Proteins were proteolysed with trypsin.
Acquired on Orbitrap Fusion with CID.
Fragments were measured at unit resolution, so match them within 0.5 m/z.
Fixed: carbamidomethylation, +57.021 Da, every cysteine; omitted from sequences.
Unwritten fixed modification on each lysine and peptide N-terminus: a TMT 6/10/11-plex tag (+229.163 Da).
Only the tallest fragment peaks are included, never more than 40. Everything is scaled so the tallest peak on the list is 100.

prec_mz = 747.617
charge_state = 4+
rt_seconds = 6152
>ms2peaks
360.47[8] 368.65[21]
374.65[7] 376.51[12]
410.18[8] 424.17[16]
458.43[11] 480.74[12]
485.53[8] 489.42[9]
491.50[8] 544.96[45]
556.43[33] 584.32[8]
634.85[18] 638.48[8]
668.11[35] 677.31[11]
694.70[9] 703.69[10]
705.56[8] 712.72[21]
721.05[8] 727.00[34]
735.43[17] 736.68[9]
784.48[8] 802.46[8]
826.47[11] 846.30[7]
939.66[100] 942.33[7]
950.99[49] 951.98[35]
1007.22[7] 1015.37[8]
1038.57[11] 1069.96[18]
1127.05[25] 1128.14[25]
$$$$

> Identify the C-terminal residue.
K = lysine.

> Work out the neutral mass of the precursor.
Result 2986.439 Da; calc: (m/z − 1.00728) × 4.

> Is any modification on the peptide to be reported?
The answer is yes: oxidation on M11.

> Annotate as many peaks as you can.
- y1, 376.51
- y2, 491.50
- y3, 638.48
- y4, 735.43
- y14++, 950.99
- y15++, 1015.37
- y15+++, 677.31
- y18+++, 802.46
- b3, 584.32
- b4++, 374.65
- b5, 846.30
- b5++, 424.17
- b6++, 480.74
- b16++, 1069.96
- b17++, 1127.05
- a3, 556.43

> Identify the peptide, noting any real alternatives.
HCGYVLQPSTM[Oxidation]RDEAFDPFDK
Assignment confidence: 99%
Lower-ranked matches: n/a

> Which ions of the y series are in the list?
y1, y2, y3, y4, y14, y15 and y18.

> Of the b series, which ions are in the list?
b3, b4, b5, b6, b16 and b17.

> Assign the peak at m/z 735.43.
m/z 735.43, ion y4, the last 4 residues (PFDK), charge 1+.